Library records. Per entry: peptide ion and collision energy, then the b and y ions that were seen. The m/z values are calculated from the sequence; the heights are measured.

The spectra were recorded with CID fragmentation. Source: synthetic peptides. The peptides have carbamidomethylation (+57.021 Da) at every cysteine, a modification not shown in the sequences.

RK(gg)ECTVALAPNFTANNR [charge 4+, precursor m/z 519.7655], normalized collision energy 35
[175.119]=2 "y1"
[202.106]=1 "y3++"
[237.625]=6 "y4++"
[288.148]=18 "y5++"
[289.162]=2 "y2"
[296.817]=1 "b6+++"
[344.663]=6 "b4++"
[358.190]=1 "b8+++"
[361.683]=16 "y6++"
[381.869]=3 "b9+++"
[395.187]=15 "b5++"
[399.246]=6 "b2"
[403.205]=43 "y3"
[414.220]=7 "b10+++"
[418.704]=1 "y7++"
[444.721]=97 "b6++"
[452.235]=10 "b11+++"
[467.230]=29 "y8++"
[474.242]=86 "y4"
[480.240]=45 "b7++"
[501.258]=60 "b12+++"
[502.749]=20 "y9++"
[528.289]=4 "b3"
[534.940]=41 "b13+++"
[536.782]=33 "b8++"
[558.619]=13 "b14+++"
[559.291]=12 "y10++"
[572.301]=89 "b9++"
[575.290]=53 "y5"
[594.810]=19 "y11++"
[596.633]=3 "b15+++"
[620.827]=9 "b10++"
[640.651]=5 "y16+++"
[644.344]=7 "y12++"
[677.848]=100 "b11++"
[688.320]=5 "b4"
[694.868]=18 "y13++"
[722.358]=14 "y6"
[751.383]=78 "b12++"
[789.367]=4 "b5"
[801.906]=6 "b13++"
[836.401]=1 "y7"
[839.404]=1 "y15++"
[888.436]=2 "b6"
[933.454]=2 "y8"
[1072.557]=1 "b8"
[1143.594]=1 "b9"

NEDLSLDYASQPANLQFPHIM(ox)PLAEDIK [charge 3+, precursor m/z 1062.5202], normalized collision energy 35
[359.120]=5 "b3"
[472.204]=3 "b4"
[559.236]=3 "b5"
[591.813]=5 "y10++"
[640.339]=8 "y11++"
[672.320]=3 "b6"
[713.874]=12 "y12++"
[777.903]=6 "y13++"
[785.440]=6 "y7"
[787.347]=6 "b7"
[834.445]=11 "y14++"
[891.466]=9 "y15++"
[926.985]=3 "y16++"
[932.476]=8 "y8"
[950.410]=6 "b8"
[975.511]=100 "y17++"
[1021.447]=16 "b9"
[1039.541]=17 "y18++"
[1045.560]=3 "y9"
[1083.057]=42 "y19++"
[1108.479]=6 "b10"
[1118.575]=45 "y20++"
[1200.107]=39 "y21++"
[1201.060]=20 "b21++"
[1236.538]=27 "b11"
[1249.586]=3 "b22++"
[1257.620]=53 "y22++"
[1279.672]=9 "y11"
[1306.129]=2 "b23++"
[1314.162]=25 "y23++"
[1357.678]=39 "y24++"
[1406.168]=2 "b25++"
[1414.220]=8 "y25++"
[1426.740]=3 "y12"
[1463.682]=5 "b26++"
[1471.734]=11 "y26++"
[1520.224]=2 "b27++"
[1631.755]=2 "b15"
[1759.813]=3 "b16"
[1906.882]=2 "b17"

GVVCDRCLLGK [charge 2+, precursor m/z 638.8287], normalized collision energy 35
[204.134]=18 "y2"
[256.166]=3 "b3"
[317.218]=18 "y3"
[373.721]=4 "y6++"
[416.196]=2 "b4"
[424.181]=2 "b7++"
[430.302]=13 "y4"
[431.234]=6 "y7++"
[480.723]=2 "b8++"
[511.250]=18 "y8++"
[531.223]=13 "b5"
[537.265]=5 "b9++"
[560.784]=80 "y9++"
[565.776]=4 "b10++"
[590.333]=7 "y5"
[610.318]=8 "y10++"
[687.324]=6 "b6"
[746.434]=47 "y6"
[847.355]=8 "b7"
[861.461]=15 "y7"
[960.439]=40 "b8"
[1021.492]=25 "y8"
[1073.523]=100 "b9"
[1120.560]=8 "y9"
[1130.545]=35 "b10"

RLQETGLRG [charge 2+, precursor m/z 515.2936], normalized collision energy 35
[201.627]=1 "y4++"
[232.140]=3 "y2"
[252.150]=3 "y5++"
[270.192]=10 "b2"
[314.674]=1 "b5++"
[343.185]=3 "b6++"
[345.224]=3 "y3"
[380.701]=5 "y7++"
[398.251]=18 "b3"
[399.727]=5 "b7++"
[402.246]=7 "y4"
[437.243]=4 "y8++"
[477.778]=92 "b8++"
[503.294]=100 "y5"
[527.294]=67 "b4"
[628.341]=19 "b5"
[632.336]=16 "y6"
[685.363]=65 "b6"
[760.395]=28 "y7"
[798.447]=46 "b7"
[873.479]=21 "y8"

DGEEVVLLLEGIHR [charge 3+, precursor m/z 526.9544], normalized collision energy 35
[173.056]=4 "b2"
[175.119]=3 "y1"
[213.135]=4 "y3++"
[241.645]=3 "y4++"
[302.098]=6 "b3"
[306.167]=2 "y5++"
[312.178]=6 "y2"
[362.709]=10 "y6++"
[419.251]=15 "y7++"
[425.262]=3 "y3"
[431.141]=6 "b4"
[475.793]=22 "y8++"
[482.283]=26 "y4"
[574.861]=44 "y10++"
[611.326]=17 "y5"
[629.278]=4 "b6"
[639.382]=100 "y11++"
[702.872]=2 "b13++"
[703.904]=49 "y12++"
[724.410]=15 "y6"
[732.414]=24 "y13++"
[742.362]=4 "b7"
[837.494]=9 "y7"
[855.446]=4 "b8"
[968.530]=1 "b9"

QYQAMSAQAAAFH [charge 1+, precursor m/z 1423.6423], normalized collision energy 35
[445.219]=10 "y4"
[516.257]=14 "y5"
[644.315]=17 "y6"
[709.297]=5 "b6"
[715.352]=17 "y7"
[780.334]=12 "b7"
[802.384]=36 "y8"
[908.393]=5 "b8"
[933.425]=31 "y9"
[979.430]=17 "b9"
[1004.462]=26 "y10"
[1050.467]=36 "b10"
[1121.504]=55 "b11"
[1132.520]=12 "y11"
[1268.573]=100 "b12"
[1295.584]=5 "y12"

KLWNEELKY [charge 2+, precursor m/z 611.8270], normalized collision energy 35
[182.081]=2 "y1"
[242.186]=11 "b2"
[310.176]=13 "y2"
[423.260]=20 "y3"
[428.266]=6 "b3"
[521.290]=6 "b8++"
[542.309]=1 "b4"
[552.303]=5 "y4"
[671.351]=6 "b5"
[681.345]=3 "y5"
[795.388]=7 "y6"
[800.394]=37 "b6"
[913.478]=100 "b7"
[981.468]=25 "y7"
[1041.573]=14 "b8"
[1094.552]=24 "y8"

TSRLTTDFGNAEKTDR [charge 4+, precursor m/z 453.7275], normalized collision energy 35
[173.098]=2 "b3++"
[175.119]=4 "y1"
[189.087]=2 "b2"
[260.148]=1 "y4++"
[280.164]=6 "b5++"
[290.146]=4 "y2"
[330.687]=7 "b6++"
[345.188]=2 "b3"
[346.505]=17 "y9+++"
[360.188]=2 "y6++"
[384.848]=10 "y10+++"
[388.201]=19 "b7++"
[391.194]=3 "y3"
[417.209]=4 "y7++"
[418.530]=17 "y11+++"
[445.720]=46 "y8++"
[458.272]=4 "b4"
[461.735]=3 "b8++"
[508.255]=1 "b14+++"
[519.289]=96 "y4"
[541.941]=31 "y14+++"
[546.597]=2 "b15+++"
[547.267]=2 "b10++"
[559.320]=29 "b5"
[570.952]=41 "y15+++"
[576.768]=100 "y10++"
[582.786]=1 "b11++"
[627.291]=41 "y11++"
[648.331]=2 "y5"
[660.367]=6 "b6"
[677.815]=1 "y12++"
[719.368]=1 "y6"
[775.394]=5 "b7"

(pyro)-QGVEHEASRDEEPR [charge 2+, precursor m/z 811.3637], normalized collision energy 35
[272.172]=62 "y2"
[401.214]=9 "y3"
[480.231]=2 "y8++"
[530.257]=49 "y4"
[534.231]=10 "b5"
[546.739]=2 "b10++"
[611.260]=2 "b11++"
[613.281]=58 "y10++"
[645.284]=8 "y5"
[663.273]=17 "b6"
[675.781]=5 "b12++"
[677.803]=2 "y11++"
[724.308]=5 "b13++"
[727.337]=3 "y12++"
[734.310]=5 "b7"
[888.417]=1 "y7"
[959.454]=10 "y8"
[977.444]=6 "b9"
[1088.497]=1 "y9"
[1092.470]=80 "b10"
[1221.513]=24 "b11"
[1350.556]=100 "b12"
[1447.608]=2 "b13"

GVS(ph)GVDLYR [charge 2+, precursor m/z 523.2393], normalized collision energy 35
[157.097]=7 "b2"
[175.119]=17 "y1"
[283.650]=11 "y4++"
[324.096]=27 "b3"
[333.184]=5 "y5++"
[338.182]=32 "y2"
[361.695]=4 "y6++"
[381.117]=7 "b4"
[445.194]=21 "y7++"
[451.266]=51 "y3"
[480.185]=56 "b5"
[494.729]=29 "y8++"
[566.293]=100 "y4"
[595.212]=12 "b6"
[665.362]=10 "y5"
[708.296]=10 "b7"
[722.383]=37 "y6"
[871.360]=4 "b8"
[889.382]=54 "y7"

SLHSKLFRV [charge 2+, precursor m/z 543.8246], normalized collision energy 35
[201.123]=2 "b2"
[274.187]=3 "y2"
[338.182]=14 "b3"
[407.235]=2 "b7++"
[421.256]=9 "y3"
[425.214]=9 "b4"
[443.767]=100 "y7++"
[485.285]=19 "b8++"
[500.309]=6 "y8++"
[534.340]=64 "y4"
[553.309]=3 "b5"
[662.435]=15 "y5"
[666.393]=4 "b6"
[749.467]=42 "y6"
[813.462]=2 "b7"
[886.526]=7 "y7"

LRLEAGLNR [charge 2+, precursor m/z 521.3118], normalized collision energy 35
[175.119]=21 "y1"
[270.192]=21 "b2"
[289.162]=5 "y2"
[320.692]=5 "b6++"
[383.277]=7 "b3"
[402.246]=7 "y3"
[459.267]=26 "y4"
[464.770]=12 "y8++"
[512.319]=100 "b4"
[530.305]=72 "y5"
[583.356]=14 "b5"
[640.378]=21 "b6"
[659.347]=33 "y6"
[753.462]=33 "b7"
[772.431]=93 "y7"
[867.505]=35 "b8"